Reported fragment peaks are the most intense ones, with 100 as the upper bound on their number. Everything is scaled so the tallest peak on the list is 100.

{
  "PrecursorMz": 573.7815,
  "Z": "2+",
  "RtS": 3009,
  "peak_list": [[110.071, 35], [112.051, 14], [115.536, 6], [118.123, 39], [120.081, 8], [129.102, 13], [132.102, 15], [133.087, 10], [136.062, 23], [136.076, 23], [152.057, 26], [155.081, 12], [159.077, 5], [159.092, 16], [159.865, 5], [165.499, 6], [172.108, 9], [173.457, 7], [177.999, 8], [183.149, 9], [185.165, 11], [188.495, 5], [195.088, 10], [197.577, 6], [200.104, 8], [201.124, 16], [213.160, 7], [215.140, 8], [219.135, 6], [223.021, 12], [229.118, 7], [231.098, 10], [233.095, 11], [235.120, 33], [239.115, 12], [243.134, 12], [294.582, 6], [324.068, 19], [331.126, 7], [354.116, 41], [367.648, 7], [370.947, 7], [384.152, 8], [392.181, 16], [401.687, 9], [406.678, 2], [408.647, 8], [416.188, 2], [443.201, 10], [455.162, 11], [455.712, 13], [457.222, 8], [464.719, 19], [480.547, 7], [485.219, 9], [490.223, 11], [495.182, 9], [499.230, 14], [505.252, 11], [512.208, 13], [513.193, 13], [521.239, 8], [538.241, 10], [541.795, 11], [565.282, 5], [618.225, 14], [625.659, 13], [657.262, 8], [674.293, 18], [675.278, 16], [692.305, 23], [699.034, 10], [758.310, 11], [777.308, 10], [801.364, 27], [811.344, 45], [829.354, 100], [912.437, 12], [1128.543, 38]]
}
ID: HPLDGDGHVSL
Confidence: confident, 99%
Could also be: none found
Mods: none
Elemental formula: C49H75N15O17
Explained intensity: 23%
Explained peaks:
132.102 → y1
219.135 → y2
912.437 → y9
505.252 → y10 2+
235.120 → b2
692.305 → b7
464.719 → b9 2+
201.124 → y2-H2O
674.293 → b7-H2O
811.344 → b8-H2O
455.712 → b9-H2O 2+
499.230 → b10-H2O 2+
110.071 → H immonium

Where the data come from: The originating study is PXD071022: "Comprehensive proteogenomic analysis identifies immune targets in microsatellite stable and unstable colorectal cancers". The biological material was derived from Homo sapiens. Conditions of this sample: material: primary tumor tissue (rectum); clinical group: rectum adenocarcinoma; extract: HLA class I peptides (W6/32 immunoprecipitation). Data were acquired on peptides that had not been treated with a protease. The spectra were recorded on Orbitrap Ascend.